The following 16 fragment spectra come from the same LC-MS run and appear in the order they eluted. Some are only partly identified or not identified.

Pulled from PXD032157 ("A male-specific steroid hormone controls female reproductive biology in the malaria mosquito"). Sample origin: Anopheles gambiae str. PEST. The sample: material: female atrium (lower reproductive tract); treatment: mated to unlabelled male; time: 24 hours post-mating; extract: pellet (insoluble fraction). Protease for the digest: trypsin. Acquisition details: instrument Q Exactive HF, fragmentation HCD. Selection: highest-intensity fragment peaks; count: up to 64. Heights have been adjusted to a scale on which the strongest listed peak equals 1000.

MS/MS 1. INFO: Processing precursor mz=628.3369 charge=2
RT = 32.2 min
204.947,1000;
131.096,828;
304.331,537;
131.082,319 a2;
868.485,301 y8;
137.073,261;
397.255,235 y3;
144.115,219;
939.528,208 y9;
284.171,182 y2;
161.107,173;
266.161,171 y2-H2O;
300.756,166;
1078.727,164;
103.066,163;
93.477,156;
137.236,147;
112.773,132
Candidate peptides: {"GTGTAGDSLVLHK": 0.90}
Molecular formula: C53H90N16O19
Bond coverage: 4 of 12
Order not fixed by the main ion series: G1-T4, G6-V10, H12-K13

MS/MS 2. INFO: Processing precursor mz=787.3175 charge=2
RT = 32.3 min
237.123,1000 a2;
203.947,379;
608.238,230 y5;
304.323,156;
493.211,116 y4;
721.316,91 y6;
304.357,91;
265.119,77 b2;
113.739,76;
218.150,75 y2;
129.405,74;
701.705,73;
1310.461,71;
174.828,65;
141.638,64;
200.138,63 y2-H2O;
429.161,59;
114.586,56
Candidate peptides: {"TYGNEC[Carbamidomethyl]QLDC[Carbamidomethyl]DAK": 0.90}
Molecular formula: C62H96N18O26S2
Bond coverage: 5 of 12
Source protein: Kazal-like domain-containing protein (A0A2Y9D2E2)
Order not fixed by the main ion series: T1-Y2, G3-Q7, C10-D11, A12-K13

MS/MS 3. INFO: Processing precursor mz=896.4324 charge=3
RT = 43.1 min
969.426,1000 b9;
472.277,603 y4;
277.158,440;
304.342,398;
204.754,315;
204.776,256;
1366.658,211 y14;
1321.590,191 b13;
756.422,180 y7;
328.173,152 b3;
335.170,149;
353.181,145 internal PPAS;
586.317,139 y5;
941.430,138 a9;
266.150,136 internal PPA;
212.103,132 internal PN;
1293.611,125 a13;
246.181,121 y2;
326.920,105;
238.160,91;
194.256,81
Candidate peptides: {"NGRPNVGC[Carbamidomethyl]NPPASPGGPAC[Carbamidomethyl]AGLNPEVK": 0.90}
Molecular formula: C111H179N37O37S2
Bond coverage: 7 of 26
Source protein: Venom allergen-1 (1277030, Q7Q5I3)
Order not fixed by the main ion series: N1-R3, P4-N9, P10-S13, P14-A20, G21-L22, P24-E25, V26-K27

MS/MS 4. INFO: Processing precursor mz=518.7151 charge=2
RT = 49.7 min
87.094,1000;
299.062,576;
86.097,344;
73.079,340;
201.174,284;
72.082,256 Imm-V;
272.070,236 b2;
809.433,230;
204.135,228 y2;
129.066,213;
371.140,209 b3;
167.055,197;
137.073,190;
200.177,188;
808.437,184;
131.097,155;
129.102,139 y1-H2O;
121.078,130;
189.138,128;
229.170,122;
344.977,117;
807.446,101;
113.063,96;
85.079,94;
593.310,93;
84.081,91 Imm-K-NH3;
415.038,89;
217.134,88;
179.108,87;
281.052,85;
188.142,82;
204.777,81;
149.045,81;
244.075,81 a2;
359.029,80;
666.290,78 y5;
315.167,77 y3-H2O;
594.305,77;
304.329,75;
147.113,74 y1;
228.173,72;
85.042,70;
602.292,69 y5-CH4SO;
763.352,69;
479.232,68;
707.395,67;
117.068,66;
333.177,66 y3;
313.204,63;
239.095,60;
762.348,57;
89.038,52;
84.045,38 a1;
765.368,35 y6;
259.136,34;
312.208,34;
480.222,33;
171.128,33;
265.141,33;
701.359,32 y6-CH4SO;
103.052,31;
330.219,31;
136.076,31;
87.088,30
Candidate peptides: {"[Gln->pyro-Glu]-QC[Carbamidomethyl]VM[Oxidation]WEGK": 0.95}
Molecular formula: C44H65N11O14S2
Bond coverage: 5 of 7
Order not fixed by the main ion series: Q1-C2, M4-W5

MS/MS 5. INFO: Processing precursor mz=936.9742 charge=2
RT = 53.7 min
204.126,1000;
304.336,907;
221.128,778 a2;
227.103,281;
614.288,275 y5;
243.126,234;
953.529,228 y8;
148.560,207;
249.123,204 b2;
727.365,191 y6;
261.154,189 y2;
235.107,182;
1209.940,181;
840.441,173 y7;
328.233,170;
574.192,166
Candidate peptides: {"TFSPEEQTLILSEHNK": 0.90}
Molecular formula: C82H129N21O29
Bond coverage: 6 of 15
Source protein: Venom allergen-1 (1277030, Q7Q5I3)
Order not fixed by the main ion series: T1-F2, S3-T8, S12-H14, N15-K16

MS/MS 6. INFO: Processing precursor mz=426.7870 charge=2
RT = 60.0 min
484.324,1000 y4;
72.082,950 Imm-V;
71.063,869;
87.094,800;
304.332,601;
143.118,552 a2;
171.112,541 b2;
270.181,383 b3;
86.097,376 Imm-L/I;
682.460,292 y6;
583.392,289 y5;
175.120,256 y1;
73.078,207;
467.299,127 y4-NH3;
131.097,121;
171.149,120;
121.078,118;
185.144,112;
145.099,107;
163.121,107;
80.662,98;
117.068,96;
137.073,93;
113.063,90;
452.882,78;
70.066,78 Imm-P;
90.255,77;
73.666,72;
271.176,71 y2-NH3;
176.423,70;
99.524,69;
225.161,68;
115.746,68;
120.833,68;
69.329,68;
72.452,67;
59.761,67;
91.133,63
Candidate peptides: {"GLVVPVLR": 0.75}

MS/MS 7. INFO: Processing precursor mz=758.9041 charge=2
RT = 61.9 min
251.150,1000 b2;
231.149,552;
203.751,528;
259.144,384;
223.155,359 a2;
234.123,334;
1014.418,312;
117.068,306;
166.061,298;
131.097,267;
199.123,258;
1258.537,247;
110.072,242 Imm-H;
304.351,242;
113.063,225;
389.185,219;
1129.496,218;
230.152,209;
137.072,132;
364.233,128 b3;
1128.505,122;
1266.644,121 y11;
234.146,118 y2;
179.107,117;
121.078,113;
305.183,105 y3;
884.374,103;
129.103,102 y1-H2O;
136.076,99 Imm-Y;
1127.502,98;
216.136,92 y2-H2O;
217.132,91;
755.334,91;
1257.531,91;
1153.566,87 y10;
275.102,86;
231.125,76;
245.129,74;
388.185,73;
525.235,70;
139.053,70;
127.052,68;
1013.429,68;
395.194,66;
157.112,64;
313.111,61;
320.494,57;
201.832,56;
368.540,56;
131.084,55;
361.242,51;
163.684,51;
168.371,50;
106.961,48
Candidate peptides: {"LHIDQSLEYLASK": 0.90}
Molecular formula: C68H109N17O22
Bond coverage: 4 of 12
Source protein: AGAP007041-PA (1270061, Q7QIS4)
Order not fixed by the main ion series: L1-H2, D4-L10, S12-K13

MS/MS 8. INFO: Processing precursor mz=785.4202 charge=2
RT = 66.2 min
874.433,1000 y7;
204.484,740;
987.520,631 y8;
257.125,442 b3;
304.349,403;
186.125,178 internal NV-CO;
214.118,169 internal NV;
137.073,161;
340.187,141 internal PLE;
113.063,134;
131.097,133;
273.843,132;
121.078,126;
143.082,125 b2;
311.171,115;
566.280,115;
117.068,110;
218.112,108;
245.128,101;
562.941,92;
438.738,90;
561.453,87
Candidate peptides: {"AANVNILPLEEC[Carbamidomethyl]VK": 0.90}
Molecular formula: C68H116N18O22S
Bond coverage: 4 of 13
Source protein: trypsin (A0A1S4HDP3)
Order not fixed by the main ion series: V4-I6, P8-K14

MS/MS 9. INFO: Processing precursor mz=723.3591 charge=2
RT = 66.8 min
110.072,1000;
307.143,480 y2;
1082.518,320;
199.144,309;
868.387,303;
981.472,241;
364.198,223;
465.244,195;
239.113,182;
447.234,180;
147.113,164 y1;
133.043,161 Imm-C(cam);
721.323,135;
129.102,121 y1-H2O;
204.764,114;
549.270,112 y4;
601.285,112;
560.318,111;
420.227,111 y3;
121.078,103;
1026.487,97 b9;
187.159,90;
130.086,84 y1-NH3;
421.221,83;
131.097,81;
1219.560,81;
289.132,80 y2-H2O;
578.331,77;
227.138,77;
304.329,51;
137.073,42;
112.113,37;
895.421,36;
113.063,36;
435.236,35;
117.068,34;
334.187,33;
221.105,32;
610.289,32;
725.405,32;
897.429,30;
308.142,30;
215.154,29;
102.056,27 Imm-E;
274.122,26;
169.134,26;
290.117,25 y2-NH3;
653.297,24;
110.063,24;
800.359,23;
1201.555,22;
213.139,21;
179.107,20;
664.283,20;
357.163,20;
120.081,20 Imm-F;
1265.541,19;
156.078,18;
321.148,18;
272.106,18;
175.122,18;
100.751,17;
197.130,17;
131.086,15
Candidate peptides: {"KTSFANFTEIC[Carbamidomethyl]K": 0.90}
Molecular formula: C64H100N16O20S
Bond coverage: 4 of 11
Source protein: Eukaryotic translation initiation factor 2 subunit 2 (1269913, Q7QJ27)
Order not fixed by the main ion series: K1-T8

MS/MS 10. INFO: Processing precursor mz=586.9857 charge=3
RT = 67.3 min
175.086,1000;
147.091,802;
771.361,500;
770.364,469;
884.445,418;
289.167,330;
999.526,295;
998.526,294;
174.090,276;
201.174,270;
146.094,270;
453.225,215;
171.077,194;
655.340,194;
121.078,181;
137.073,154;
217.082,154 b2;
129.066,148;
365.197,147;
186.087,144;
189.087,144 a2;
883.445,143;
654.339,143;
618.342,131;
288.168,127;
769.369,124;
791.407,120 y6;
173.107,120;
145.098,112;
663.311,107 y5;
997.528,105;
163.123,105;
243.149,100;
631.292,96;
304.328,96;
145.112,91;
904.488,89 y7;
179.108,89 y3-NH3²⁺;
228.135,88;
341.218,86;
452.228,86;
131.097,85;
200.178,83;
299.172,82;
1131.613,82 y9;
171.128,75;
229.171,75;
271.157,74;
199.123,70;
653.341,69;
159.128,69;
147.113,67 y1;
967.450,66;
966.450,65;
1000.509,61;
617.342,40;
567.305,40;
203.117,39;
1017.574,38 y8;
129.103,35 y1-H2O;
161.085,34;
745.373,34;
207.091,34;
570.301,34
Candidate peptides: {"TDGQLLNLIKEC[Carbamidomethyl]NLK": 0.90}
Molecular formula: C75H131N21O25S
Bond coverage: 7 of 14
Order not fixed by the main ion series: T1-D2, G3-L6, E11-L14

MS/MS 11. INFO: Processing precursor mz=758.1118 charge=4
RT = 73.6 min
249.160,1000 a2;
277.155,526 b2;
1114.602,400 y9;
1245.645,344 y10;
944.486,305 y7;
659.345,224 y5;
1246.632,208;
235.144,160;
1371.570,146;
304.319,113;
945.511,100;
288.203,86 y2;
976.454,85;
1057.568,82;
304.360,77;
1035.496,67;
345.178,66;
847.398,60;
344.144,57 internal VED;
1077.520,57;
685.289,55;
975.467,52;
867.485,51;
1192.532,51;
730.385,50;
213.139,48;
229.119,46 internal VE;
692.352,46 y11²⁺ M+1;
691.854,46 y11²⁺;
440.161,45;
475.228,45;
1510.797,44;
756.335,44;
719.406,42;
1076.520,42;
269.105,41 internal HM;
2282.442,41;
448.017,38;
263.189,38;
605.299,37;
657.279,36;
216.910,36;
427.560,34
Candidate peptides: {"IYVEDFGHAESAAEGAHMGLWVNQELR": 0.90}
Molecular formula: C134H197N37O42S
Bond coverage: 7 of 26
Source protein: Cytosol aminopeptidase (1281173, Q7PYI2)
Order not fixed by the main ion series: I1-Y2, V3-A16, G19-L20, W21-V22, N23-E25, L26-R27

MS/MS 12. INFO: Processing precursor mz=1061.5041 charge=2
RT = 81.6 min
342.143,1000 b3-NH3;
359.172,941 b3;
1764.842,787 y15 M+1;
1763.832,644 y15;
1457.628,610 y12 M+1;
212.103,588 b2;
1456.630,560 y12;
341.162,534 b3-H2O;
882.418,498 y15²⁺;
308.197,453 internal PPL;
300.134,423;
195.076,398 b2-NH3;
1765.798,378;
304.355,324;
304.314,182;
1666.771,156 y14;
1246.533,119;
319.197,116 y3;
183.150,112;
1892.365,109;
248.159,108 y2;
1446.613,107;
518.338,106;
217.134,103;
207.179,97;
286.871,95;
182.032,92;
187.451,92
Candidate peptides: {"NPFPPLPISEC[Carbamidomethyl]LC[Carbamidomethyl]YDATK": 0.90}
Molecular formula: C95H144N22O29S2
Bond coverage: 6 of 17
Source protein: AGAP003340-PA (5667483, A7UTC3)
Order not fixed by the main ion series: N1-P2, P5-L6, P7-D15, T17-K18

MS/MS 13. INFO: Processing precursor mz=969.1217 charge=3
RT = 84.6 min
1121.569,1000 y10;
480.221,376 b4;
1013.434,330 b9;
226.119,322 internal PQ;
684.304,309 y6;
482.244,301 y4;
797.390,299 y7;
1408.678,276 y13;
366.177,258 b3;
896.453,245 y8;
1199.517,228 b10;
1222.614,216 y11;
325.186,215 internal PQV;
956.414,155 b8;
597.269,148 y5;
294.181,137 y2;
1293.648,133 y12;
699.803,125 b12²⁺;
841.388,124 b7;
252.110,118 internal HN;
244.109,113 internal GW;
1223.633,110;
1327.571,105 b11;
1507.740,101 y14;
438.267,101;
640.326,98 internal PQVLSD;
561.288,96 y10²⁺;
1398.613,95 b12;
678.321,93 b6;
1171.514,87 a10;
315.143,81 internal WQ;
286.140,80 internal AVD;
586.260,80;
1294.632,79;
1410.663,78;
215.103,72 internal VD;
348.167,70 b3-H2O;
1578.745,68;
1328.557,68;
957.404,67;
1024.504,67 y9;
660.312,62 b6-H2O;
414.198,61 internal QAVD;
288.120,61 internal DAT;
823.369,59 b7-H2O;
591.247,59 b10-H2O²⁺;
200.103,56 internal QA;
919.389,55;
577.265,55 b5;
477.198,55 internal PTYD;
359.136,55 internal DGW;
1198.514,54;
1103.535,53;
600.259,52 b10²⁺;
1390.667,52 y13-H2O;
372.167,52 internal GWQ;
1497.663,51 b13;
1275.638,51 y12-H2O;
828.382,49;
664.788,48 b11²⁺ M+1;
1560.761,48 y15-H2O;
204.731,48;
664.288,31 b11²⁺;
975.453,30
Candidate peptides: {"DLHNPTYDGWQAVDATPQVLSDGMFK": 0.99}
Molecular formula: C129H189N33O42S
Bond coverage: 21 of 25
Source protein: Transglutaminase (AGAP009099, D2K8K8)
Order not fixed by the main ion series: D1-H3, G23-M24, F25-K26

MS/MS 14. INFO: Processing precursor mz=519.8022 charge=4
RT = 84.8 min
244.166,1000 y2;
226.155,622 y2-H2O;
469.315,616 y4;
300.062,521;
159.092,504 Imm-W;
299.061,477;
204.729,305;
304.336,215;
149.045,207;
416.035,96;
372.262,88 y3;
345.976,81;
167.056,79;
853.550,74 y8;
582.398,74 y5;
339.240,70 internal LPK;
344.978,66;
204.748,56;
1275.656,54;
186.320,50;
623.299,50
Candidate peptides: {"ELKHDISTWISALLPKPK": 0.90}
Molecular formula: C97H158N24O26
Bond coverage: 5 of 17
Source protein: AGAP007041-PA (1270061, Q7QIS4)
Order not fixed by the main ion series: E1-I10, S11-L13, P17-K18

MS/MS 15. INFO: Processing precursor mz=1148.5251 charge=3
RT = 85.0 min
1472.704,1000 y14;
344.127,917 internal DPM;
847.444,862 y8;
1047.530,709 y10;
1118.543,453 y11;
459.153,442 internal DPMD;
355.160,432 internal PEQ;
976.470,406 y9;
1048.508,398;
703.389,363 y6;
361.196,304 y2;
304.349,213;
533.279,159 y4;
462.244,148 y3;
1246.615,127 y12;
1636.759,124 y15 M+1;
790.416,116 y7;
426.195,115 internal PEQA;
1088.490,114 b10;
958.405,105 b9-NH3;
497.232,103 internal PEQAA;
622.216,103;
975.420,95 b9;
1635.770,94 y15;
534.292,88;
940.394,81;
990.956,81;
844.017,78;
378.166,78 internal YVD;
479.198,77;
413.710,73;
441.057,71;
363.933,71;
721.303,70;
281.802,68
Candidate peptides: {"TLANEGC[Carbamidomethyl]TQIYVDPMDYPEQAAEGSGLATWR": 0.90}
Molecular formula: C148H223N39O52S2
Bond coverage: 14 of 30
Order not fixed by the main ion series: T1-Q9, Y11-D16, P18-E19, G26-L27, W30-R31

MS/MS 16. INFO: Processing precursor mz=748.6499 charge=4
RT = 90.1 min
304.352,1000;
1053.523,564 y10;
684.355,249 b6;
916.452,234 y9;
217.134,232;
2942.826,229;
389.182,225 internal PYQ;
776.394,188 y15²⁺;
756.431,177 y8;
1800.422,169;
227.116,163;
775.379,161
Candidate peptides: {"VDIEQVPYQAAILTLGQVHC[Carbamidomethyl]GGSIIGPR": 0.60}